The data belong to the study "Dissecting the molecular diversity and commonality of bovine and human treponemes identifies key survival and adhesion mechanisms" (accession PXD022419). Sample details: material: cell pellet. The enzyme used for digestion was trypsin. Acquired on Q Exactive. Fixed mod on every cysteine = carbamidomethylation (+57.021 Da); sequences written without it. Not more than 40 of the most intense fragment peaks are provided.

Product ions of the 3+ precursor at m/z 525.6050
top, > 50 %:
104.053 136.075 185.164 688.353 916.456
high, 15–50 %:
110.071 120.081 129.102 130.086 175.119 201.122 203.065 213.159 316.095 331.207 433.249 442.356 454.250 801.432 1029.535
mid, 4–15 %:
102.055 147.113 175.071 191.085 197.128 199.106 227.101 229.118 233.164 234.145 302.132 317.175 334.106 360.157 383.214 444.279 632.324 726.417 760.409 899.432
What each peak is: 185.16 = a2, 916.46 = y8, 104.05 = imm M, 688.35 = y6, 136.08 = imm Y, 175.12 = y1, 110.07 = imm H, 316.10 = internal DSM-H2O, 1029.54 = y9, 801.43 = y7, 454.25 = y4, 201.12 = internal ID-CO, 213.16 = b2, 203.07 = internal DS, 334.11 = internal DSM, 229.12 = internal ID, 383.21 = y3, 302.13 = internal VDS, 899.43 = y8-NH3, 175.07 = internal DS-CO, 360.16 = internal MID
Top hit: LVDSMIDLYAAAHR [almost certain]
Molecular formula: C69H111N19O21S
Theoretical neutral mass: 1573.7923 Da
Error: +0.6 ppm
Intensity explained: 72%
Backbone bonds with an ion: 8 of 13
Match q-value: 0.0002
Protein match: Isoprenylcysteine carboxyl methyltransferase (HMPREF9195_01209, A0AA87TEY1)
Location: 12-25
Stretches of unproven order: L1-V2, D3-M5, Y9-A10, A12-H13